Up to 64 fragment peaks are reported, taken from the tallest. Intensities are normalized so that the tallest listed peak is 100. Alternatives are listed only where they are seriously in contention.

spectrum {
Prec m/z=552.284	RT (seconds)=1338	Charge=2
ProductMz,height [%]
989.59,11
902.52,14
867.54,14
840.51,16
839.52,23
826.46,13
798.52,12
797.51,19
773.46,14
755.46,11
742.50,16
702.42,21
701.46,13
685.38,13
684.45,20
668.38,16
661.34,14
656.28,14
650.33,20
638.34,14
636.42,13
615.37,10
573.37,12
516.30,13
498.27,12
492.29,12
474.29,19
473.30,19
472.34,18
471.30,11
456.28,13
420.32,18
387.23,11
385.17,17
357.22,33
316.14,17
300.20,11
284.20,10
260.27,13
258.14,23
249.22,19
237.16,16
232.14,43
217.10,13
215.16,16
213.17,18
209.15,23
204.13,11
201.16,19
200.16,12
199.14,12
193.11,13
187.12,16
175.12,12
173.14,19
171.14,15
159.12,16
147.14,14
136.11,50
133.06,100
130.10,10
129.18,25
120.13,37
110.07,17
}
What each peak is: 133.06 [y1], 232.14 [y2], 187.12 [b2], 300.20 [b3], 387.23 [b4], 516.30 [b5], 615.37 [b6], 702.42 [b7], 773.46 [b8], 215.16 [y2-NH3], 471.30 [y5-H2O], 498.27 [b5-H2O], 755.46 [b8-H2O], 159.12 [a2]
Plausible peptides: {"ADISEVSAVVN": "99%"}
Mods: none
Theoretical neutral mass: 1102.5506 Da
Intensity explained: 26%
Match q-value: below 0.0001
Protein: Threonine synthase (Nmar_1549, A9A4Z1)
Location: 394-404
Taxon: Nitrosopumilus maritimus
Precursor neutral mass: 1102.553 Da
Residues the ladder does not order: A1-D2

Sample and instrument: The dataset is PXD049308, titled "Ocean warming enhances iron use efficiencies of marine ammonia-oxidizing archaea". Taxon: Nitrosopumilus maritimus SCM1. Experimental condition: strain: SCM1; material: whole cells; medium: trace metal clean medium with 1 mM ammonia. Protease for the digest: trypsin. Source instrument: Orbitrap Fusion. The fragment scans are low resolution (about ±0.5 m/z).